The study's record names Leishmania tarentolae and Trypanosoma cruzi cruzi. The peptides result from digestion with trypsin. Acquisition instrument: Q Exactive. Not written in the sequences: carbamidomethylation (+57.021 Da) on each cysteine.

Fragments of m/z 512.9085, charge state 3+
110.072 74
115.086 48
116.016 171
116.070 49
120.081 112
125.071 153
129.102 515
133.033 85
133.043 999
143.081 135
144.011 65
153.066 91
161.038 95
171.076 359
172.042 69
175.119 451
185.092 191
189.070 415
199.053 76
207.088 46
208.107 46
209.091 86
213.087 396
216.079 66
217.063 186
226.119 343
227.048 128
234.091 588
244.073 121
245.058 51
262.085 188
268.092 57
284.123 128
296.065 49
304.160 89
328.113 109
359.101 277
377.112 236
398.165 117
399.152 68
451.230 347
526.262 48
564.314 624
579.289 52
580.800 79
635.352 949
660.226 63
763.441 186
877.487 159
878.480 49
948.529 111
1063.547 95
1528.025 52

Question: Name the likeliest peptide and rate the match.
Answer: CTDPDANKALFER - high

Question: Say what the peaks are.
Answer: imm(F) (120.081), a1 (133.043), y1 (175.119), internal-DP-28 (185.092), internal-DP (213.087), y3^2+ (226.119), a2 (234.091), b2-18 (244.073), b2 (262.085), internal-PDA (284.123), y2 (304.160), internal-DPD (328.113), b3-18 (359.101), b3 (377.112), internal-PDAN (398.165), internal-DPDA (399.152), y3 (451.230), internal-PDANK (526.262), y4 (564.314), y10^2+ (580.800), y5 (635.352), b6 (660.226), y6 (763.441), y7 (877.487), y8 (948.529), y9 (1063.547)

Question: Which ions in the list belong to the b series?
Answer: b2, b3 and b6.